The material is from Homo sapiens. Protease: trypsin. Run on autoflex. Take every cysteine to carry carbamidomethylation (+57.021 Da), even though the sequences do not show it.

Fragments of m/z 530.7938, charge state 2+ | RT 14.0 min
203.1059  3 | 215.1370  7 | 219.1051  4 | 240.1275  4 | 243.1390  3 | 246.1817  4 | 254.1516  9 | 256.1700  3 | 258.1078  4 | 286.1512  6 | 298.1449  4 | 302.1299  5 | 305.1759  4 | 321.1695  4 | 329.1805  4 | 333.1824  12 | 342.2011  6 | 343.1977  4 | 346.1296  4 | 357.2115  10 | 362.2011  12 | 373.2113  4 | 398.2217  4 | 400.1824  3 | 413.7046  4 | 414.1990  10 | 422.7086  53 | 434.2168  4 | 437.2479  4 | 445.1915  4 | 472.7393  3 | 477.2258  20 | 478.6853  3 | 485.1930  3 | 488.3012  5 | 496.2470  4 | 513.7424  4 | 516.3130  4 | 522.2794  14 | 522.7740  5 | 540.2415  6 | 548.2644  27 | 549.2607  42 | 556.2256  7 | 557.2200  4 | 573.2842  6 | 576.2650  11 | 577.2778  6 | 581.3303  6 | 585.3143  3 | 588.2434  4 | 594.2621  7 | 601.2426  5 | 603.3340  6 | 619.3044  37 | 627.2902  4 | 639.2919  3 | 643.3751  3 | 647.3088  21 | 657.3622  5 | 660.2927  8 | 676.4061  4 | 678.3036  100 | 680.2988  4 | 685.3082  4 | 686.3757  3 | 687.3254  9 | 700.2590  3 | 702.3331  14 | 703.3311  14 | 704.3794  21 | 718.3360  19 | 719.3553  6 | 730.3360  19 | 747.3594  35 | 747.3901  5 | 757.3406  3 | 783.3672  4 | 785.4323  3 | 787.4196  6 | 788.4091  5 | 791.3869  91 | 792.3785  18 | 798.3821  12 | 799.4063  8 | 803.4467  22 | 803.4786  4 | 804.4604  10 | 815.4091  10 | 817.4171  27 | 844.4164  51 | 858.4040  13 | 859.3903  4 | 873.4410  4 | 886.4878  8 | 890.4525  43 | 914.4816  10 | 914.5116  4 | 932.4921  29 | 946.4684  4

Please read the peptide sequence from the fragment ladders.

The uncharged mass of the precursor at m/z 530.7938 (2+) is 1059.573 Da.

y series from the C-terminal end, starting value H2O + H+ (19.018):
y2 246.1817: +227.1639 = tentatively K + V, order unknown
y4 488.3012: +242.1195 = tentatively E + L/I, or K + N, or N + Q, order unknown
y5 603.3340: +115.0328 = D
y6 704.3794: +101.0454 = T
y7 803.4467: +99.0673 = V
y8 932.4921: +129.0454 = E
Mass difference, last y ion to MH+: 128.09 = K

Reading the b ions from the N-terminus, with a proton (1.007) as the start:
b 357.2115: +356.2042 = a stretch that the mass alone does not identify
b 573.2842: +216.0727 = tentatively D + T, or E + S, order unknown
b 702.3331: +129.0489 = E
b 815.4091: +113.0760 = L/I
b 914.4816: +99.0725 = V
From the end of the b ladder to the whole peptide (MH+, less water): 128.09 = K

So the match is KEVTDEIVK, and its mass works out to 1059.581 Da. The mass differences alone cannot distinguish L from I.

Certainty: 0.99
What each peak is: 246.1817 [y2], 357.2115 [b3], 488.3012 [y4], 522.2794 [precursor-NH3 2+], 573.2842 [b5], 585.3143 [y5-H2O], 603.3340 [y5], 685.3082 [b6-NH3], 686.3757 [y6-H2O], 702.3331 [b6], 704.3794 [y6], 785.4323 [y7-H2O], 787.4196 [a7], 798.3821 [b7-NH3], 803.4467 [y7], 815.4091 [b7], 886.4878 [a8], 914.4816 [b8], 932.4921 [y8]
Another precursor seems to contribute: ATVLESEGTR, charge 2, m/z 531.77; its peaks: 549.2607 [y5], 678.3036 [y6], 791.3869 [y7], 890.4525 [y8]